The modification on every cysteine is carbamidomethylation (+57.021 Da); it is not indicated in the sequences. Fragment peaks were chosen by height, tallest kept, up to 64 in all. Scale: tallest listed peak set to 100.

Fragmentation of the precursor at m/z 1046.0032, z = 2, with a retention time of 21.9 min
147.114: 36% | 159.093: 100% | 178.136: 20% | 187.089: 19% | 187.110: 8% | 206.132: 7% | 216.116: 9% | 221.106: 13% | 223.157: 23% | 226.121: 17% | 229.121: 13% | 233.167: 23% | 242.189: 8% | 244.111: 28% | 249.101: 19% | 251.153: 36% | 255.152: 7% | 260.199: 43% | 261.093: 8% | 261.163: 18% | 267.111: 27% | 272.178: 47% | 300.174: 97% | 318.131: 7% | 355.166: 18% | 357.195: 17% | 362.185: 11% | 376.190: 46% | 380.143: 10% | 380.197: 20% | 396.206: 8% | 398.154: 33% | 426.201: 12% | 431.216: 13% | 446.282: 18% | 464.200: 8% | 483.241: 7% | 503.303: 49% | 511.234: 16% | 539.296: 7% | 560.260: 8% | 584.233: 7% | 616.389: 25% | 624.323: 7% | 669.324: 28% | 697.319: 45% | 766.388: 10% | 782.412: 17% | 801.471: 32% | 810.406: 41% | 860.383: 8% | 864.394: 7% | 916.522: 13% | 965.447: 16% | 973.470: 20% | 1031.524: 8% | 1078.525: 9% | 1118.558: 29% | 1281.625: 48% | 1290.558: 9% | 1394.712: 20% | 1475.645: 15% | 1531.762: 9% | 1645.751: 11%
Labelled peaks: 147.114 [y1]; 159.093 [W immonium]; 216.116 [int GW-CO]; 223.157 [int HL-CO]; 242.189 [y2-H2O]; 244.111 [int GW]; 249.101 [int EH-H2O]; 251.153 [int HL]; 260.199 [y2]; 261.093 [int ME]; 267.111 [int EH]; 272.178 [a2]; 300.174 [b2]; 318.131 [int WM]; 357.195 [int LGW]; 362.185 [int EHL-H2O]; 380.143 [int MEH-H2O]; 380.197 [int EHL]; 398.154 [int MEH]; 431.216 [b3]; 446.282 [y3]; 503.303 [y4]; 560.260 [b4]; 584.233 [int WMEH]; 616.389 [y5]; 669.324 [a5]; 697.319 [b5]; 766.388 [y13++]; 782.412 [a6]; 801.471 [y7]; 810.406 [b6]; 973.470 [b7]; 1031.524 [y9]; 1118.558 [y10]; 1281.625 [y11]; 1290.558 [b10]; 1394.712 [y12]; 1475.645 [b12]; 1531.762 [y13]; 1645.751 [b14]
Proposed peptide: LWMEHLYSDDGQLGWLK
Probability: 99%
Calculated monoisotopic mass: 2089.9931 Da; Mass error: -0.6 ppm; Matched intensity: 76%; Observed mass: 2089.992 Da

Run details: The digesting enzyme was trypsin. Fragmentation was carried out by HCD, with Q Exactive as the instrument.